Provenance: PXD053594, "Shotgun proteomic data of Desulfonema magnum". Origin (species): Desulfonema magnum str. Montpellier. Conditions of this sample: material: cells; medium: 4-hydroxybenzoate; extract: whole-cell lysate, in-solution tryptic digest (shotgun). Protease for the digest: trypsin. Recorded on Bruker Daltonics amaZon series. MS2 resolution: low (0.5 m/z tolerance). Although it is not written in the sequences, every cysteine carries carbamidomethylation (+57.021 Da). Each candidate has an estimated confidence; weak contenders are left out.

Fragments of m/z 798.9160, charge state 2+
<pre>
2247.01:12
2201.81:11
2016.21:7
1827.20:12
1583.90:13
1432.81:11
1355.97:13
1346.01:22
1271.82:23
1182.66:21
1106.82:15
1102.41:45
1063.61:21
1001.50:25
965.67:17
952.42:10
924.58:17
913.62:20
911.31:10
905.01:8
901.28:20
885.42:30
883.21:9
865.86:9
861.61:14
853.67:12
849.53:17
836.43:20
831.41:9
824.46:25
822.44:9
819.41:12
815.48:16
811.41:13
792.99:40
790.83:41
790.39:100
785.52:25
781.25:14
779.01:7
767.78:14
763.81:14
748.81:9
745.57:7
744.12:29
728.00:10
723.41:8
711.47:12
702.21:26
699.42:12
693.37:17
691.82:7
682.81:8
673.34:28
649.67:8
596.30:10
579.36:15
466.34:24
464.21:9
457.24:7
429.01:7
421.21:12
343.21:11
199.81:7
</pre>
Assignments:
* 457.24 = y3
* 673.34 = y5
* 815.48 = y7
* 1001.50 = y9
* 649.67 = y12^2
* 596.30 = b6
* 711.47 = b7
* 924.58 = b10
* 466.34 = b5-NH3
* 579.36 = b6-NH3
* 693.37 = b7-H2O
* 836.43 = b9-NH3
* 1432.81 = b14-H2O
* 790.83 = p-NH3^2
Proposed sequence: QIGLALDAAASEFYK
P(correct): 99%
Mods: none
Precursor mass error: -1.3 ppm
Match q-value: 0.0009
Species: Desulfonema magnum
Residues the ladder does not order: Q1-G3, L4-L6, S11-E12, F13-K15